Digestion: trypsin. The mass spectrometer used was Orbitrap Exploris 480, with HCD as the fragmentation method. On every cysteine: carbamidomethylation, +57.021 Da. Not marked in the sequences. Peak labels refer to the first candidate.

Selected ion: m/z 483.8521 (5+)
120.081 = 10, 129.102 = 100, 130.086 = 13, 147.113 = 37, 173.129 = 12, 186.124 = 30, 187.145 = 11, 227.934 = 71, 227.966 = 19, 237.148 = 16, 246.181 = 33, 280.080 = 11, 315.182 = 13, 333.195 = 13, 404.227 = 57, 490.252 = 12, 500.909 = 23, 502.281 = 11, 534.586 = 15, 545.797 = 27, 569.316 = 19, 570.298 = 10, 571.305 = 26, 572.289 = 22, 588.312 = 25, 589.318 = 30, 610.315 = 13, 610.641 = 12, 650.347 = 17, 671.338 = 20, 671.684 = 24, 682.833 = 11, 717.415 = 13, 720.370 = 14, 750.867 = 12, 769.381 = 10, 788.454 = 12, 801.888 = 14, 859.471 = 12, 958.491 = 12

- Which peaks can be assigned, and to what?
  120.08 b3-H2O^2, 129.10 y1-H2O, 130.09 y1-NH3, 147.11 y1, 186.12 internal GK, 246.18 y2, 333.20 internal GKF, 404.23 b4, 490.25 y4, 500.91 y13^3, 534.59 y14^3, 570.30 b6-H2O, 571.31 y5-H2O, 572.29 y15^3, 588.31 b6, 589.32 y5, 671.34 y18^3, 717.42 y6, 720.37 y19^3, 750.87 y13^2, 788.45 y7, 859.47 y8

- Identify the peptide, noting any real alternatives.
  AGKFPSLLTHNENM(ox)AAKVDEVK
Reliability: high

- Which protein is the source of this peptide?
  Ribosomal protein (GW7_00645, G5BEX1, Heterocephalus glaber), residues 179 to 200 (not unique: other genes encoding it, 1).

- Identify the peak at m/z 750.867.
  Peak m/z 750.867 -> y13^2: the last 13 residues (HNENMAAKVDEVK), charge 2+.

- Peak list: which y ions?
  y1, y2, y4, y5, y6, y7, y8, y13, y14, y15, y18 and y19.

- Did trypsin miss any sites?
  2 missed, following K3 and K17.